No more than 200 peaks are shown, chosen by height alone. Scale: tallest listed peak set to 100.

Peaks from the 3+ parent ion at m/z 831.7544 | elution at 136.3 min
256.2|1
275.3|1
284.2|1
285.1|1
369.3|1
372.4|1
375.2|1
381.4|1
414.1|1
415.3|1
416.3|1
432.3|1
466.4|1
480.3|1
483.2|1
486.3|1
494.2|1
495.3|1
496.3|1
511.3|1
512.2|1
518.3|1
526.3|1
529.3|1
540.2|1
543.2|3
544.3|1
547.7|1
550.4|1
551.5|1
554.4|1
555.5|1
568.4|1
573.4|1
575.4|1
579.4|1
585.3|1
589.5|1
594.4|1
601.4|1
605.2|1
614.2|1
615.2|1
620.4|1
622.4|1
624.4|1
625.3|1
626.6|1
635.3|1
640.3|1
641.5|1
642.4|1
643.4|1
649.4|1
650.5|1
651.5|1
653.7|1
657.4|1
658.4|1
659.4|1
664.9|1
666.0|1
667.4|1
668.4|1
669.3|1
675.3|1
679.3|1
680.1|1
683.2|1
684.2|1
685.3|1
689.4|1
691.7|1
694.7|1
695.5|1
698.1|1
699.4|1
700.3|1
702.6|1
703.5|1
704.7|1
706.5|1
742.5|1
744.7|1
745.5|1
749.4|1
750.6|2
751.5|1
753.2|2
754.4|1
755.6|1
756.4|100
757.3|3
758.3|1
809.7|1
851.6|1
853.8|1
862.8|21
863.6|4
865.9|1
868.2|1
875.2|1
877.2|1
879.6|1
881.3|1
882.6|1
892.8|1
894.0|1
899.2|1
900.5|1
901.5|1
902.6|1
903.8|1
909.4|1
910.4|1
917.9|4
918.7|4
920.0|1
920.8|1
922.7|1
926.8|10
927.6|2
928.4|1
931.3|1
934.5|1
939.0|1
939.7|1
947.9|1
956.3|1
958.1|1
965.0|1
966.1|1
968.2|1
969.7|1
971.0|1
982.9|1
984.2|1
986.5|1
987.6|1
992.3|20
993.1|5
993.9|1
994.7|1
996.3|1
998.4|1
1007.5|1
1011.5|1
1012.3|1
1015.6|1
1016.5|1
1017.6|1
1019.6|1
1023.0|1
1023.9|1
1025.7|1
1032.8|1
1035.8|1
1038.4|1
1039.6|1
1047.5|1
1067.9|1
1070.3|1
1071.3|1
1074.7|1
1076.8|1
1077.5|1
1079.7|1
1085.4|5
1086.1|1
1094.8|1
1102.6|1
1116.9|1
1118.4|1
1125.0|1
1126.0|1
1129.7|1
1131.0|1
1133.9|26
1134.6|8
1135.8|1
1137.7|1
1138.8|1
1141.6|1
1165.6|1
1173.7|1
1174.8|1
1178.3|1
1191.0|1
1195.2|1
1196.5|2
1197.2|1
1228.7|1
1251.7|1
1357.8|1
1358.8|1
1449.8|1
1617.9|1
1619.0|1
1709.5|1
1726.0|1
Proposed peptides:
- LNPWMQPIFDNVEFLMGADKK (90%)
Modifications: none | Precursor error: +7.3 ppm | Matched intensity: 68% | Bond coverage: 6 of 20 | Measured neutral mass: 2492.241 Da
Assigned peaks:
y(14)(3+) 543.2
b(6)-NH3 753.2
b(6)-NH3 M+1 754.4
y(19)(3+) 756.4
y(15)(2+) 862.8
y(16)(2+) 926.8
y(17)(2+) 992.3
y(18)(2+) 1085.4
y(19)(2+) 1133.9

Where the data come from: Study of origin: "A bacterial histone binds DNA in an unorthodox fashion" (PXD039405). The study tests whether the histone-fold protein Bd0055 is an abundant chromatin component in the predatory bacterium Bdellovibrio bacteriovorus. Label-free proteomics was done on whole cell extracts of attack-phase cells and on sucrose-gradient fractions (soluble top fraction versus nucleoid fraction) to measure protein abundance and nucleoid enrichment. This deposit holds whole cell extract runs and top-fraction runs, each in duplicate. Protease for the digest: trypsin. The experiment used CID for fragmentation. Low-resolution MS/MS; allow 0.5 m/z on fragment masses.